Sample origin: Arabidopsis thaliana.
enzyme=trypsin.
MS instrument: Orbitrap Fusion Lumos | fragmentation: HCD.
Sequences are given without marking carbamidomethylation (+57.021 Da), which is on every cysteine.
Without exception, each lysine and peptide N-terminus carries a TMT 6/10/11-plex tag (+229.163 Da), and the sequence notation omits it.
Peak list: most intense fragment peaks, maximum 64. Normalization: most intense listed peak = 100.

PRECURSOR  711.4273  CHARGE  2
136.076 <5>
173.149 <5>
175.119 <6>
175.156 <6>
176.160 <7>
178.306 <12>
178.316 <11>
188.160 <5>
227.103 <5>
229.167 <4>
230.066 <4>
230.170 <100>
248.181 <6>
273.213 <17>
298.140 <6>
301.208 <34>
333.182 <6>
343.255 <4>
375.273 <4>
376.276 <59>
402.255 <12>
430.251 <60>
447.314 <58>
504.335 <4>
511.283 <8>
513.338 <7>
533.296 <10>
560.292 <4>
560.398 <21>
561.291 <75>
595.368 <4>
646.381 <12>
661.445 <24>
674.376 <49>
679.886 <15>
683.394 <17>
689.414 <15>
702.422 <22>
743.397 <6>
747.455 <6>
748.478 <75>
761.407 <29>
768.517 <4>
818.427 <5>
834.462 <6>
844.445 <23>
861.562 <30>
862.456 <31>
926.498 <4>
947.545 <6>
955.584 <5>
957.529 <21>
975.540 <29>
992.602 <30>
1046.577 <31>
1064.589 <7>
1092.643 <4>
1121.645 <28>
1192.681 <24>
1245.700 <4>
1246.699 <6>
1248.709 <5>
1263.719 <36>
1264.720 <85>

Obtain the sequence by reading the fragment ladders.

A precursor at m/z 711.4273 with charge 2+ means a neutral mass of 1420.840 Da.

y series read C-terminus first; origin at water plus a proton (19.018):
y1 376.276: +357.258 = K(+229.16)
y2 447.314: +71.038 = A
y3 560.398: +113.084 = L/I
y4 661.445: +101.047 = T
y5 748.478: +87.033 = S
y6 861.562: +113.084 = L/I
y7 992.602: +131.040 = M
y8 1121.645: +129.043 = E
The gap from the last y ion to the whole peptide (MH+) is 300.20, which corresponds to A with the terminal +229.16

b series, reading in from the N-terminus, initial value a proton (1.007):
b1 301.208: +300.201 = A with the terminal +229.16
b2 430.251: +129.043 = E
b3 561.291: +131.040 = M
b4 674.376: +113.085 = L/I
b5 761.407: +87.031 = S
b6 862.456: +101.049 = T
b7 975.540: +113.084 = L/I
b8 1046.577: +71.037 = A
Whole peptide (MH+, less water) minus the last b ion: 357.26 = K(+229.16)

Record: peptide AEMISTIAK, matched; mass 1420.837 Da, calculated. Note that the steps do not separate L from I.

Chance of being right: 99%
Marked peaks: 230.170: whole tag | 273.213: a1 | 301.208: b1 | 376.276: y1 | 402.255: a2 | 430.251: b2 | 447.314: y2 | 533.296: a3 | 560.398: y3 | 561.291: b3 | 646.381: a4 | 661.445: y4 | 674.376: b4 | 702.422: p-H2O²⁺ | 743.397: b5-H2O | 748.478: y5 | 761.407: b5 | 834.462: a6 | 844.445: b6-H2O | 861.562: y6 | 862.456: b6 | 947.545: a7 | 957.529: b7-H2O | 975.540: b7 | 992.602: y7 | 1046.577: b8 | 1121.645: y8